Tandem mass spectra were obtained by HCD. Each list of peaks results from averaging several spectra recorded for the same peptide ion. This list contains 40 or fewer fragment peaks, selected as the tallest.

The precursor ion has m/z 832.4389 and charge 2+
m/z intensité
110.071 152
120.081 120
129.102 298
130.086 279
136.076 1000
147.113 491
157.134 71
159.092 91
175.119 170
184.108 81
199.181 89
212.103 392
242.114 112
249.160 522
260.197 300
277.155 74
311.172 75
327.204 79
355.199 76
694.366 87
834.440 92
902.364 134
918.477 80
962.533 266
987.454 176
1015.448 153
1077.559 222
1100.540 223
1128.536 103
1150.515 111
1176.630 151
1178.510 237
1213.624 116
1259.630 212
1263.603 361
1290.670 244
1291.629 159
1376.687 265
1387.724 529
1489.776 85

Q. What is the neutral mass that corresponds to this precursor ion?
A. 1662.863 Da, calculated as (m/z − 1.00728) × 2.

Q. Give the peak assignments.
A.
imm Y	136.076
y12	1387.724
a2	249.160
y1	147.113
int PN	212.103
y2	260.197
y1-H2O	129.102
y1-NH3	130.086
y11	1290.670
b10	1178.510
y9	1077.559
y10	1176.630
imm F	120.081
a10	1150.515
y12++	694.366
int PN-CO	184.108
int PNV	311.172
b2	277.155

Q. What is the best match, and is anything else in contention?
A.
1. LYPNVDFYSGIILK with a sodium ion in place of a proton (+21.982 Da) (unlocalised) | 0.99

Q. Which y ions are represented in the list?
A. y1, y2, y9, y10, y11 and y12.

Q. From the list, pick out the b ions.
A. b2 and b10.